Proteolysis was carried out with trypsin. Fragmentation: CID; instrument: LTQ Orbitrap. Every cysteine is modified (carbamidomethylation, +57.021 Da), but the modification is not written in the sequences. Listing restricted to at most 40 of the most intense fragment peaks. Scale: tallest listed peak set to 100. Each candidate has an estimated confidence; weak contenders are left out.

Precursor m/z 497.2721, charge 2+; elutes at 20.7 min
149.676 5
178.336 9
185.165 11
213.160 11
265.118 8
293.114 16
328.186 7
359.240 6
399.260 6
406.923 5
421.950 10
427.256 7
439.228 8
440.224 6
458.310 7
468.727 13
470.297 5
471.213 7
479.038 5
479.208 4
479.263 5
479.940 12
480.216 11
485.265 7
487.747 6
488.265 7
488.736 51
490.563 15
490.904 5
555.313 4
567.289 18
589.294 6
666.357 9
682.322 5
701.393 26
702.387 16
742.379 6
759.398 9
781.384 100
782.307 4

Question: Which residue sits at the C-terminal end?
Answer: Arginine, R.

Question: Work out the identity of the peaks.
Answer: {"439.228": "y3 +YTR", "567.289": "y4 +Q", "666.357": "y5 +V", "781.384": "y6 +D", "213.160": "b2 +LV", "328.186": "b3 +D", "427.256": "b4 +V", "555.313": "b5 +Q", "185.165": "a2", "399.260": "a4", "488.265": "precursor-H2O^2"}

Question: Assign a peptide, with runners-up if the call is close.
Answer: LVDVQYTR [very high]

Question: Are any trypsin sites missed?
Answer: None were missed.

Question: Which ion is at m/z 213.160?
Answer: For m/z 213.160, the assignment is b2: the first 2 residues (LV), charge 1+.

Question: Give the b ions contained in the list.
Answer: b2, b3, b4 and b5.